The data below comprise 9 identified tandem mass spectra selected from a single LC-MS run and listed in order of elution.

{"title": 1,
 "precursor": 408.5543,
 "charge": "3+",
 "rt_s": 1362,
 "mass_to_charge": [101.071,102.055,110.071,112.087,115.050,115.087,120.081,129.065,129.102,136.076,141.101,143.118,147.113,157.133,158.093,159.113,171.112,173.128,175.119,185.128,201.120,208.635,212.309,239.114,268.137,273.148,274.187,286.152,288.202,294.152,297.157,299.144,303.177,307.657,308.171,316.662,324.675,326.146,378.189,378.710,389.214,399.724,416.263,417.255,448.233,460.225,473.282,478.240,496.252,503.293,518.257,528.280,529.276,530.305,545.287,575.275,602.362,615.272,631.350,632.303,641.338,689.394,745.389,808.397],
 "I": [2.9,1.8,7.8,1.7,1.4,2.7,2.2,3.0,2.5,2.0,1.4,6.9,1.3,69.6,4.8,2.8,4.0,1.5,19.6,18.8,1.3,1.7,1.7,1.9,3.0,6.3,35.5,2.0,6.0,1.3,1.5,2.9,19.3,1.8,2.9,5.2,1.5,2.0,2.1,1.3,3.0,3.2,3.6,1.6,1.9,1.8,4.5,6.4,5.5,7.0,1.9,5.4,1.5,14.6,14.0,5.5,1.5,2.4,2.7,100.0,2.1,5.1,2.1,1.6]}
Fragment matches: y1 (175.119) | y3 (303.177) | y6 (530.305) | H immonium (110.071) | a2 (143.118) | b5-H2O (478.240) | b5 (496.252) | y1-NH3 (158.093) | y5 (473.282) | b2 (171.112) | y4 (416.263) | b3 (308.171) | y7 (631.350) | y3-NH3 (286.152) | int. HTS (326.146) | y4 2+ (208.635) | R-NH3 immonium (112.087) | b9 (808.397) | b6 2+ (297.157)
Possible identities:
1. AVHTSPTGGLGAR - 99%

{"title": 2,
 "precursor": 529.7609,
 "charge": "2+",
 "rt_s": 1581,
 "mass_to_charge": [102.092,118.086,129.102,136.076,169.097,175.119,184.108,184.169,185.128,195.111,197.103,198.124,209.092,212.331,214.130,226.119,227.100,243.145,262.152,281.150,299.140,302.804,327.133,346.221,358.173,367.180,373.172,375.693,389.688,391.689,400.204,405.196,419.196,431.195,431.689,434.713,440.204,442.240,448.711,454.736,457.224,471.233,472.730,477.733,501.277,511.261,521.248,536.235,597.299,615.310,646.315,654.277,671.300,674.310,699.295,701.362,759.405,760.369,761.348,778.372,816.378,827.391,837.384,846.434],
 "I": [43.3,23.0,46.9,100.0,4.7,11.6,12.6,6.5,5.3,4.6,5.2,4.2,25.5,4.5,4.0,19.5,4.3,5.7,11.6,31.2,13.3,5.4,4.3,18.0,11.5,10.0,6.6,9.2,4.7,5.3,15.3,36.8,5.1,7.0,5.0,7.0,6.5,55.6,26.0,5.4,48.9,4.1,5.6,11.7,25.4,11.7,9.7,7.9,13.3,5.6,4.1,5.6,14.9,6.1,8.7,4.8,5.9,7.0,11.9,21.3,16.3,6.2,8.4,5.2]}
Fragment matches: Y immonium (136.076) | y2 (281.150) | y1 (118.086) | b6 (778.372) | b2-NH3 (226.119) | y6 (816.378) | b5-H2O (597.299) | b6-NH3 (761.348) | b3 (358.173) | precursor-NH3 2+ (521.248) | int. DKEY (536.235) | b6-H2O (760.369) | int. DKE (373.172) | b2 (243.145) | b5 (615.310) | b6 2+ (389.688)
Possible identities:
1. NKDKEYYV - 98%

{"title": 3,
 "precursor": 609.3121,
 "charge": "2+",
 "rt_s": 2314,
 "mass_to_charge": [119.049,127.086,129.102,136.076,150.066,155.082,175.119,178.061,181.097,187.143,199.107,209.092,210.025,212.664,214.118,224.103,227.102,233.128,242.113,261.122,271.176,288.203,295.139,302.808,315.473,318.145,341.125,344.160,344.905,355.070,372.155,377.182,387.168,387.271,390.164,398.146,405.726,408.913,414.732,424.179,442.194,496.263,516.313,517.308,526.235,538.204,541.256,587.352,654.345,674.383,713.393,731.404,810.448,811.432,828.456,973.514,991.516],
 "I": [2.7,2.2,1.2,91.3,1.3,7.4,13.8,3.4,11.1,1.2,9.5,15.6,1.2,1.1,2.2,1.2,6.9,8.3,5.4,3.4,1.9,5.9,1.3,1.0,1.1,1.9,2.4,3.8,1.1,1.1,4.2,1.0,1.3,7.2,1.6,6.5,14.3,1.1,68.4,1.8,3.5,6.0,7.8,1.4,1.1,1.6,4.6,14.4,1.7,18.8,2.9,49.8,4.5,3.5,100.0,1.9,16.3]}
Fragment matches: y8 (828.456) | Y immonium (136.076) | y8 2+ (414.732) | y7 (731.404) | y6 (674.383) | y9 (991.516) | b2-H2O (209.092) | y5 (587.352) | y8-H2O 2+ (405.726) | y1 (175.119) | a2 (199.107) | int. PY-CO (233.128) | y4 (516.313) | int. PG (155.082) | y3 (387.271) | b2 (227.102) | y9 2+ (496.263) | y2 (288.203) | int. PGS (242.113) | y8-H2O (810.448) | b3-H2O (372.155) | y8-NH3 (811.432) | int. PGSAE (442.194) | int. PY (261.122) | y7-H2O (713.393) | int. PG-CO (127.086) | int. YPG (318.145) | y2-NH3 (271.176) | y9-H2O (973.514) | b3 (390.164) | int. PGS-H2O (224.103) | b5-H2O (526.235)
Possible identities:
1. EPYPGSAEVIR - 99%

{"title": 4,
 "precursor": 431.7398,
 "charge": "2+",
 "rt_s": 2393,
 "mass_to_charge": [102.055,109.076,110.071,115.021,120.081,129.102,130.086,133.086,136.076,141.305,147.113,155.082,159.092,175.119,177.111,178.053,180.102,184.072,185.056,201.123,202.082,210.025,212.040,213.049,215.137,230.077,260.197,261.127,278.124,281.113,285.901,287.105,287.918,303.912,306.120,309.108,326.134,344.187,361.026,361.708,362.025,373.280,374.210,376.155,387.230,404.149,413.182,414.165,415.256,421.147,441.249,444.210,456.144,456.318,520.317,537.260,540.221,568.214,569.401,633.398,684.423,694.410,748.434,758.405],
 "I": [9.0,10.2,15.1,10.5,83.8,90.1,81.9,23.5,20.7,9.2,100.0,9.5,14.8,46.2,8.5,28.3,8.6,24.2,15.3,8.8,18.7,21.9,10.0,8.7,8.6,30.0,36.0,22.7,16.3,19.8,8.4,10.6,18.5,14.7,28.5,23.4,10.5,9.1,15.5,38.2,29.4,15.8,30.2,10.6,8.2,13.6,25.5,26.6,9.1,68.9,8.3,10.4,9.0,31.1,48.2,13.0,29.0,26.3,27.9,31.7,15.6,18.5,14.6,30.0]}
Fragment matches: y1 (147.113) | y1-H2O (129.102) | y1-NH3 (130.086) | y4 (520.317) | y2 (260.197) | y5 (633.398) | y4-CH4SO (456.318) | int. IM[+15.9949]L (374.210) | b2 (230.077) | y5-CH4SO (569.401) | a2 (202.082) | y3 (373.280) | y6 (748.434) | int. DIM[+15.9949] (376.155) | b3-NH3 (326.134) | b2-NH3 (213.049)
Possible identities:
1. NDIM[+15.9949]LIK - 98%

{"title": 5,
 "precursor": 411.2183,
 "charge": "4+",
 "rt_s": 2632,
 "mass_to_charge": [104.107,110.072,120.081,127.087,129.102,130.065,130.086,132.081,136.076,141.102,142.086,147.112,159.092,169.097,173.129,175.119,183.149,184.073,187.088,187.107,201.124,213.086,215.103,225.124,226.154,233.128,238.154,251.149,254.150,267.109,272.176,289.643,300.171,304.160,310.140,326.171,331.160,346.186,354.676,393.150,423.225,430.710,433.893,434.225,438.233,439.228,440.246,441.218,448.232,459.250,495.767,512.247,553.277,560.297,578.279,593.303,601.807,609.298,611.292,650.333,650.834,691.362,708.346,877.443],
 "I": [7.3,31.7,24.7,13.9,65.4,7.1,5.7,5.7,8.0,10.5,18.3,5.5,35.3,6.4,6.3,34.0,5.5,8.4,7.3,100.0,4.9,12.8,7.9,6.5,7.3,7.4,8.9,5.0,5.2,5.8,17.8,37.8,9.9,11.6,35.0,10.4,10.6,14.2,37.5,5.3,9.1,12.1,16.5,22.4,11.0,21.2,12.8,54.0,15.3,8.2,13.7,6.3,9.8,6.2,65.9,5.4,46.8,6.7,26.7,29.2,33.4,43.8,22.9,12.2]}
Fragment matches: a2 (187.107) | y4 (578.279) | y3 (441.218) | y9 2+ (601.807) | y5 (691.362) | y4 2+ (289.643) | W immonium (159.092) | int. PPD (310.140) | y1 (175.119) | y10 2+ isotope (650.834) | H immonium (110.072) | y10 2+ (650.333) | y10 3+ isotope (434.225) | y6 2+ (439.228) | int. LW-CO (272.176) | y10 3+ (433.893) | y5 2+ (346.186) | y7 2+ (495.767) | b4 (440.246) | int. PD (213.086) | y6 (877.443) | y6-NH3 2+ (430.710) | y2 (304.160) | int. KPPD (438.233) | b3-NH3 (326.171) | int. LW (300.171) | y8 2+ (553.277) | b4-NH3 (423.225) | b2 (215.103) | int. KP (226.154) | int. PPDLW (609.298) | int. PDLW (512.247) | int. HE (267.109) | int. IH (251.149)
Possible identities:
1. DVKPPDLWIHHER - 99%

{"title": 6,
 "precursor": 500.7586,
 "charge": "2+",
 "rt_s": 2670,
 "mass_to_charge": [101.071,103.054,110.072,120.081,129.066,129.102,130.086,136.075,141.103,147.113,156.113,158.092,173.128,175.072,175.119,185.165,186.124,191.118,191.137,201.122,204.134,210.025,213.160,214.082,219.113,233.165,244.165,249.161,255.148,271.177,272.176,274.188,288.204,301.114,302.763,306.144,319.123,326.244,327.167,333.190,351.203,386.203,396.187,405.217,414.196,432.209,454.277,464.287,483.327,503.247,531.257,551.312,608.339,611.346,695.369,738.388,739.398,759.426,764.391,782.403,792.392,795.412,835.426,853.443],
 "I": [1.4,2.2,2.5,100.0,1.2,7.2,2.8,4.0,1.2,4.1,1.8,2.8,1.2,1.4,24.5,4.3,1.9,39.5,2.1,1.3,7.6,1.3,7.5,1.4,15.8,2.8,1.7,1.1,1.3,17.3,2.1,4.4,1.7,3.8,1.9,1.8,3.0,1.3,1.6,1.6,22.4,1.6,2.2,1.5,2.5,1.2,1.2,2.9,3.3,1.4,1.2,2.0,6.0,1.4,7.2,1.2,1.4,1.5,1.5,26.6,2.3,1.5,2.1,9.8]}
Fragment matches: F immonium (120.081) | a2 (191.118) | y8 (782.403) | y3 (351.203) | b2 (219.113) | y9 (853.443) | y2 (204.134) | y1-H2O (129.102) | y7 (695.369) | y6 (608.339) | y1 (147.113) | int. SSGS (319.123) | y4 (464.287) | y1-NH3 (130.086) | y9-H2O (835.426) | y5 (551.312) | y2-H2O (186.124) | b3 (306.144) | y3-H2O (333.190) | y8-H2O (764.391) | int. SS (175.072) | int. SI (201.122) | int. SI-CO (173.128)
Possible identities:
1. FASSGSIFGK - 99%

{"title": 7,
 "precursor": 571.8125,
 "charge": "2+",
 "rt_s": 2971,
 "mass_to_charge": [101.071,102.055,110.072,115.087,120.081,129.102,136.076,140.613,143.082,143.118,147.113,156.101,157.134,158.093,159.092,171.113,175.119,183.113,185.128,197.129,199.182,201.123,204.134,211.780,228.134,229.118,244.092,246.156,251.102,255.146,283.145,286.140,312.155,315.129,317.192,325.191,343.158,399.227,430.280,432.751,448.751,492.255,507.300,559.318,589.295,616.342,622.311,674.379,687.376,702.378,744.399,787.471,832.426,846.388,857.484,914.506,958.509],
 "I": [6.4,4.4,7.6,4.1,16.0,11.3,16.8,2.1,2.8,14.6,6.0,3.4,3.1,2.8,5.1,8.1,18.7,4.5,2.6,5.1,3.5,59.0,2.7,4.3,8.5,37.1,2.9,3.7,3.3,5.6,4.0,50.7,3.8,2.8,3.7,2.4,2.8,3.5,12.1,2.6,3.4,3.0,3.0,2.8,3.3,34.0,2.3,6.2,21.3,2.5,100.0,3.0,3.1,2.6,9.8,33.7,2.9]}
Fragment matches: y8 (744.399) | a2 (201.123) | b3 (286.140) | b2 (229.118) | y6 (616.342) | y10 (914.506) | y7 (687.376) | y1 (175.119) | int. LG-CO (143.118) | y4 (430.280) | y9 (857.484) | int. GLG (228.134) | int. LG (171.113) | E immonium (102.055) | int. AA-CO (115.087) | y3 (317.192) | y2 (246.156) | b4 (399.227) | y10-H2O 2+ (448.751) | int. LA-CO (157.134) | y5 (559.318) | int. AA (143.082) | int. GAGE (315.129) | y1-NH3 (158.093) | int. LA (185.128)
Possible identities:
1. DLGLGAGELAAR - 99%

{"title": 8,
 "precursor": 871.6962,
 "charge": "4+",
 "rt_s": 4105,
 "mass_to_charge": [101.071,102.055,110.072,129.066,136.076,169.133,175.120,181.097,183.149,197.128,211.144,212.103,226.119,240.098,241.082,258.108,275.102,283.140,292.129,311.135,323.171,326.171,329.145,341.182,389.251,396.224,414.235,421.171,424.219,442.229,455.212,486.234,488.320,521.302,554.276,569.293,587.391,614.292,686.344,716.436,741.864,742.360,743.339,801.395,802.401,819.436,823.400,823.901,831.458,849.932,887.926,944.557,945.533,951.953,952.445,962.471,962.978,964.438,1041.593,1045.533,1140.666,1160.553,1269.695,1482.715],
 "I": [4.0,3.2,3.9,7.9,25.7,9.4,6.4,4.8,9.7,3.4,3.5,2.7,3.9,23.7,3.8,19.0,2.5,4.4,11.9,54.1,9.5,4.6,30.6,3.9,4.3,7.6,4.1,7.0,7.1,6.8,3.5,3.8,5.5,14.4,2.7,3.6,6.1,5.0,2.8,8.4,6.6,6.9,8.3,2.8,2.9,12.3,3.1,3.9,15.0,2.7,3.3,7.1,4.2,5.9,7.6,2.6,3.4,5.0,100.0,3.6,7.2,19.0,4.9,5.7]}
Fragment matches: y9 (1041.593) | b3-H2O (311.135) | b3 (329.145) | Y immonium (136.076) | b2-H2O (240.098) | b2 (258.108) | y7 (831.458) | y9 2+ (521.302) | int. QY (292.129) | int. LP-CO (183.149) | int. PPQ (323.171) | int. PV-CO (169.133) | y6 (716.436) | int. PPQYQE (743.339) | y10 (1140.666) | b4-H2O (424.219) | y8 (944.557) | int. YQE (421.171) | b4 (442.229) | y1 (175.120) | y5 (587.391) | y4 (488.320) | int. PPQYQ (614.292) | y11 (1269.695) | int. EVP (326.171) | y3 (389.251) | a4 (414.235) | Q immonium (101.071) | int. PQ (226.119) | H immonium (110.072) | int. PVGS (341.182) | b2-NH3 (241.082) | int. PPQY (486.234) | int. PVGSVE (569.293) | int. LP (211.144) | int. PLDE (455.212) | int. PV (197.128) | b18 2+ isotope (962.978) | a1 (102.055) | b15 2+ (801.395) | b16 2+ (849.932) | b18 2+ (962.471)
Possible identities:
1. EQALPVGSVELHPEDPPQYQEVPLDEVVTLR - 99%

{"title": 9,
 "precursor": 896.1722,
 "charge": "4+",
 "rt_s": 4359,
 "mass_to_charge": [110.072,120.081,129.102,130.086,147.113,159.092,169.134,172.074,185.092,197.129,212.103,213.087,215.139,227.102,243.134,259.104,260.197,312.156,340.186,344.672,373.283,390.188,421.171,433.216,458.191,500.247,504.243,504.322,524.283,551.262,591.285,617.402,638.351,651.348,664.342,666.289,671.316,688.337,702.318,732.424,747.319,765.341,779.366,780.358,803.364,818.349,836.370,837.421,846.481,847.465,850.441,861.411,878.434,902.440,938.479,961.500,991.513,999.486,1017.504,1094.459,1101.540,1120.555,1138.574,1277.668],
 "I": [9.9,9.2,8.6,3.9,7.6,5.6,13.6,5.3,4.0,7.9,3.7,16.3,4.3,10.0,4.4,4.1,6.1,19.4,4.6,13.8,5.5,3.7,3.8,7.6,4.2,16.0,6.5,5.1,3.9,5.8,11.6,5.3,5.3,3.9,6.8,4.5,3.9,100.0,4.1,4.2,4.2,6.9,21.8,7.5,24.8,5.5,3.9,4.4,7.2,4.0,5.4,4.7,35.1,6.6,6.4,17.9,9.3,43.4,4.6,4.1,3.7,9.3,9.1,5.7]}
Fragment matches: y7 (688.337) | y10 (999.486) | y8 (803.364) | int. PVD (312.156) | int. PD (213.087) | y10 2+ (500.247) | y7 2+ (344.672) | int. PV-CO (169.134) | y6 (591.285) | int. PE (227.102) | F immonium (120.081) | y20 2+ (1138.574) | int. PV (197.129) | y4 (433.216) | y9 (902.440) | W immonium (159.092) | b8-H2O (818.349) | int. GN (172.074) | int. PEI (340.186) | int. EI (243.134) | int. IT (215.139) | b7-H2O (747.319) | b11 (1094.459) | int. SGN (259.104) | int. PS (185.092) | y7-NH3 (671.316) | b8 (836.370) | b4 (421.171) | int. NP (212.103)
Possible identities:
1. TATM[+15.9949]LC[+57.0215]AASGNPDPEITWFKDFLPVDPSASNGR - 90%

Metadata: Species in the dataset: Mus musculus and Rattus norvegicus. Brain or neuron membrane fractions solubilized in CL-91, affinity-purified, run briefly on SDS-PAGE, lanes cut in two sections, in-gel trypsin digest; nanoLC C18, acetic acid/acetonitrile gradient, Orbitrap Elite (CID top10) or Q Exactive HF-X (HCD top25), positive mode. Sample conditions: genotype: T178B knockdown (shRNA); treatment: affinity purification with anti-PTPRS; method: Q Exactive HF-X, HCD top25. Proteins were digested with trypsin.